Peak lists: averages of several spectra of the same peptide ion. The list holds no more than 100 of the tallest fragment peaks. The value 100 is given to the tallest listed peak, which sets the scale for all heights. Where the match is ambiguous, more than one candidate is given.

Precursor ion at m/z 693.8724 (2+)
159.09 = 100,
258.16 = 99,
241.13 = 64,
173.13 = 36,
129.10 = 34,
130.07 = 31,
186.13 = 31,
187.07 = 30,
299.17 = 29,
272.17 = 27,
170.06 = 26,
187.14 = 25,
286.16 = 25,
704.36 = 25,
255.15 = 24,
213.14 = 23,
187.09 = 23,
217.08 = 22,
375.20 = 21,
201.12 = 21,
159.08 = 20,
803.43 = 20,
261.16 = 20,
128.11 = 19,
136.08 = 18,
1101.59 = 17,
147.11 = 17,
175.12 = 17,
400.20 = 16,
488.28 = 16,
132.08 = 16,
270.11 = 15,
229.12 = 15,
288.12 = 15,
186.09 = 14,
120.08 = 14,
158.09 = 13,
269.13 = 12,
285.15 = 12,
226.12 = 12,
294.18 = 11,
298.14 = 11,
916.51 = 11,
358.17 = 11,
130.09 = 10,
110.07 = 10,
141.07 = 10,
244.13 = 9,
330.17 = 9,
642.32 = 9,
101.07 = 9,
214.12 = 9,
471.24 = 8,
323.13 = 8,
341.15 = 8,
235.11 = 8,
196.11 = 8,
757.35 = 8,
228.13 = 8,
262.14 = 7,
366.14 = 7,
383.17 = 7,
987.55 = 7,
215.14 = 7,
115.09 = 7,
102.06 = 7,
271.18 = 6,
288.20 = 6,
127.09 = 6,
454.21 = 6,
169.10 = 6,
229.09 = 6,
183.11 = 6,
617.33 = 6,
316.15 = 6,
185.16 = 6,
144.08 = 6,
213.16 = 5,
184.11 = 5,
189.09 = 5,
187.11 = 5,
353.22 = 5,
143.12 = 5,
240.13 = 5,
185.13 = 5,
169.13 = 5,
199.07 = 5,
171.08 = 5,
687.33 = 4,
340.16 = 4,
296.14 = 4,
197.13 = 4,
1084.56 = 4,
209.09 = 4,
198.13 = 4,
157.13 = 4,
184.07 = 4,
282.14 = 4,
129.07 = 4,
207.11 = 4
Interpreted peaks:
147.11: y1 +K
261.16: y2 +N
375.20: y3 +N
488.28: y4 +L
617.33: y5 +E
704.36: y6 +S
803.43: y7 +V
916.51: y8 +L
987.55: y9 +A
1101.59: y10 +N
286.16: b2 +WV
400.20: b3 +N
471.24: b4 +A
129.10: y1-H2O
130.09: y1-NH3
244.13: y2-NH3
358.17: y3-NH3
687.33: y6-NH3
1084.56: y10-NH3
383.17: b3-NH3
454.21: b4-NH3
258.16: a2
285.15: int(VNA)
298.14: int(VSE-H2O)
299.17: int(NAL)
316.15: int(VSE)
330.17: int(SEL)
102.06: immonium E
159.09: immonium W
Interpretation: WVNALVSELNNK
Chance of being right: 0.99
Modifications: none
Calculated mass: 1385.7303 Da

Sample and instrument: Sample: Escherichia coli. Fragmentation was carried out by HCD.